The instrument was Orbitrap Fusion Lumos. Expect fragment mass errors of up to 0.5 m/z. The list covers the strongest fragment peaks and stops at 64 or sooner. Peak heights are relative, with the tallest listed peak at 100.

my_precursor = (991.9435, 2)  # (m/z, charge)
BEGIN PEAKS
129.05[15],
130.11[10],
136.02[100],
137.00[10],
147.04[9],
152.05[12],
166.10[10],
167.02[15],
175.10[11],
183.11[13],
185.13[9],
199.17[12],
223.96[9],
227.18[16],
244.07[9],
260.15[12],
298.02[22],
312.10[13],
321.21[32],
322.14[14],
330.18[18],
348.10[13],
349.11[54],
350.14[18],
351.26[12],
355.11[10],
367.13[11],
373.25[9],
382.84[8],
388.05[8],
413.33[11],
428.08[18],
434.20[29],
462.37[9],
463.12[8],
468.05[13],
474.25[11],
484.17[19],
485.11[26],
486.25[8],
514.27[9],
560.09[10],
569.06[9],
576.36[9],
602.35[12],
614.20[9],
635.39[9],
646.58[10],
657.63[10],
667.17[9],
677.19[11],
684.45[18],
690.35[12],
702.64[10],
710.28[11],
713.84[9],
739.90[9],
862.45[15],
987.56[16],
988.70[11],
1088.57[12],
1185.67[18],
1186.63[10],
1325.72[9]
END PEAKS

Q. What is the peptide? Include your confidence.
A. [Gln->pyro-Glu]-QAS[Phospho]PLGT[Phospho]PTPEADTTLLK 0.98

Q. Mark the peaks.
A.
y(1)-H2O 129.05
y(1) 147.04
b(2)-NH3 166.10
b(2) 183.11
y(2) 260.15
b(4)-H3PO4 349.11
y(3) 373.25
b(5)-H3PO4 462.37
y(4) 474.25
b(5) 560.09
y(6) 690.35
y(9) 987.56
y(9)+i 988.70
y(10) 1088.57
y(11) 1185.67
y(11)+i 1186.63
y(13)-H3PO4 1325.72

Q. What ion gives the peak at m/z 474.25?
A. What appears at m/z 474.25 is y(4), namely the last 4 residues (TLLK), charge 1+.

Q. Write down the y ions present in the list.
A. y1, y2, y3, y4, y6, y9, y10 and y11.